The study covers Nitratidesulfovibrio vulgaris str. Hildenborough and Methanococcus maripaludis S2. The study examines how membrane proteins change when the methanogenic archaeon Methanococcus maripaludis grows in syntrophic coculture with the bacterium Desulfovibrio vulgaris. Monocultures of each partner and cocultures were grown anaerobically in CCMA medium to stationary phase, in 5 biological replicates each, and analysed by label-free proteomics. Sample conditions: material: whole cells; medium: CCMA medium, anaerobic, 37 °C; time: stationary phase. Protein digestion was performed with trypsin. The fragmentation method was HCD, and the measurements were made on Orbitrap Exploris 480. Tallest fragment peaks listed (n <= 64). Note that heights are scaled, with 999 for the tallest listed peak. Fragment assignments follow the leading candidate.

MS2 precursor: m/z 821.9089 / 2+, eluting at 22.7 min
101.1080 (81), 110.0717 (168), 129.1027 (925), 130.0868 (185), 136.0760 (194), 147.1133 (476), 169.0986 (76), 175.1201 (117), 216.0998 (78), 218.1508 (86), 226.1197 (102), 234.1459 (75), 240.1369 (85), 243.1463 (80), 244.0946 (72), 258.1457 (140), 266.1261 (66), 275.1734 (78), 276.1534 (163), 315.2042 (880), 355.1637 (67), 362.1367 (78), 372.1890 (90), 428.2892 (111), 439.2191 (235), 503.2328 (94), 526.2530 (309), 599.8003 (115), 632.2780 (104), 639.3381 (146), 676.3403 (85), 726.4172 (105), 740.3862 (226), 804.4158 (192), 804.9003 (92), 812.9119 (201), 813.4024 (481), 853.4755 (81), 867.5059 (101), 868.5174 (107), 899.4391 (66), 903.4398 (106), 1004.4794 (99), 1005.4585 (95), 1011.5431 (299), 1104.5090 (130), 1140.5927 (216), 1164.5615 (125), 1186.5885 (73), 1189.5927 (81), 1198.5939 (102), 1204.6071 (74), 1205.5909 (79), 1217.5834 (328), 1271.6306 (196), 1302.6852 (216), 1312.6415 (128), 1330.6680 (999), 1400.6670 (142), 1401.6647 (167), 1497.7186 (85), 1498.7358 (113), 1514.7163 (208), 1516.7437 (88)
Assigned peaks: 147.1133 -> y1 +K | 276.1534 -> y2 +E | 439.2191 -> y3 +Y | 526.2530 -> y4 +S | 639.3381 -> y5 +L | 740.3862 -> y6 +T | 853.4755 -> y7 +I | 1011.5431 -> y9 +GT | 1140.5927 -> y10 +E | 1271.6306 -> y11 +M | 1400.6670 -> y12 +E | 1514.7163 -> y13 +N | 243.1463 -> b2 +KN | 372.1890 -> b3 +E | 503.2328 -> b4 +M | 632.2780 -> b5 +E | 903.4398 -> b8 +GTI | 1004.4794 -> b9 +T | 1204.6071 -> b11 +LS | 129.1027 -> y1-H2O | 130.0868 -> y1-NH3 | 258.1457 -> y2-H2O | 226.1197 -> b2-NH3 | 355.1637 -> b3-NH3 | 1186.5885 -> b11-H2O | 101.1080 -> a1 | 812.9119 -> precursor-H2O²⁺ | 813.4024 -> precursor-NH3²⁺ | 216.0998 -> int NE-CO | 244.0946 -> int NE | 136.0760 -> immonium Y | 1401.6647 -> y12 M+1
Putative peptide: KNEMEGTITLSYEK
How sure: almost certain
Precursor error: +6.8 ppm | Intensity explained: 54% | Cleavages seen: 12 of 13 | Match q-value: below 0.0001 | Source protein: Small ribosomal subunit protein bS1 (rpsA, Q726F8) | Protein positions: 91-104 | Taxon: Nitratidesulfovibrio vulgaris | Neutral mass: 1641.803 Da | Order not shown by the fragments: G6-T7